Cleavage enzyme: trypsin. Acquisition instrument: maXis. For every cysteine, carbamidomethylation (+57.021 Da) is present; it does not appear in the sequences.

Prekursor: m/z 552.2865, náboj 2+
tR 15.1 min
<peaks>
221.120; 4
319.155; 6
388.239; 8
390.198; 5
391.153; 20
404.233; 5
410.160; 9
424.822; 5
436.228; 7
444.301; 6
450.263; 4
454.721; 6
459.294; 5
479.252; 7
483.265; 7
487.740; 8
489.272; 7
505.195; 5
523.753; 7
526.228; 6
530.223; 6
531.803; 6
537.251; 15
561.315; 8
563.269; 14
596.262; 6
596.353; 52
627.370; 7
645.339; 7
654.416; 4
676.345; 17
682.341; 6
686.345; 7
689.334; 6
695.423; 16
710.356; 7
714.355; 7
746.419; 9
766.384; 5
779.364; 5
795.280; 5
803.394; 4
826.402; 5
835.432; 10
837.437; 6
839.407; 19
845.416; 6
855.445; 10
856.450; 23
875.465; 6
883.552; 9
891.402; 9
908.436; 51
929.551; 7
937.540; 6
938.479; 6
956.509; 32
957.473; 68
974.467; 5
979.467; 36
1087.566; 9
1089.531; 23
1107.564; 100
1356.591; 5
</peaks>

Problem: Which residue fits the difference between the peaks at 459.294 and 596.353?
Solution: The difference is 137.059, which corresponds to histidine (H), residue mass 137.059.

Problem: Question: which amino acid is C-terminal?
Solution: Lysine, symbol K.

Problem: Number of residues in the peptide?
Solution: Residues: 9.

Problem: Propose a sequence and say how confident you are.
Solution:
  FTCVHQALK (firm)

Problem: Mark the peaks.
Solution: 957.473 (b8), 596.353 (y5), 956.509 (y8), 695.423 (y6), 855.445 (y7), 938.479 (y8-18), 459.294 (y4)